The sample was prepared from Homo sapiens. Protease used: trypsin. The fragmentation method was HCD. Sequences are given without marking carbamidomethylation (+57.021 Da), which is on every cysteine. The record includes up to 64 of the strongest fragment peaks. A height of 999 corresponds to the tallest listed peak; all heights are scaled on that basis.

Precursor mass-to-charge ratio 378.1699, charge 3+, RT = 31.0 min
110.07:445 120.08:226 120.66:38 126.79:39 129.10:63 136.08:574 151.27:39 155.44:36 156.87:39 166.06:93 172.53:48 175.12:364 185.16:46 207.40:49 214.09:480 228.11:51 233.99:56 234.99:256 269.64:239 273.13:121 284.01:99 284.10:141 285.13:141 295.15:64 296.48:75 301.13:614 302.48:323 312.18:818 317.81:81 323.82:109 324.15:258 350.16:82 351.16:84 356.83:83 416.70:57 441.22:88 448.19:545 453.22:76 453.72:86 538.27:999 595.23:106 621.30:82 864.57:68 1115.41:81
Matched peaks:
mz,ion
110.07,imm(H)
120.08,imm(F)
136.08,imm(Y)
175.12,y1
269.64,y4^2
273.13,a2
285.13,internal-HF
295.15,y2-NH3
301.13,b2
312.18,y2
323.82,y7^3
356.83,prec-CH4SO^3
416.70,y6^2
441.22,y3
448.19,b3
538.27,y4
595.23,b4
Best hit: YHFM(ox)PEHR - 99%
Modified residues: oxidation on M4; Elemental formula: C51H69N15O13S; Theoretical neutral mass: 1131.4920 Da; Cleavages seen: 7 of 7; Species: Homo sapiens; Stretches of unproven order: none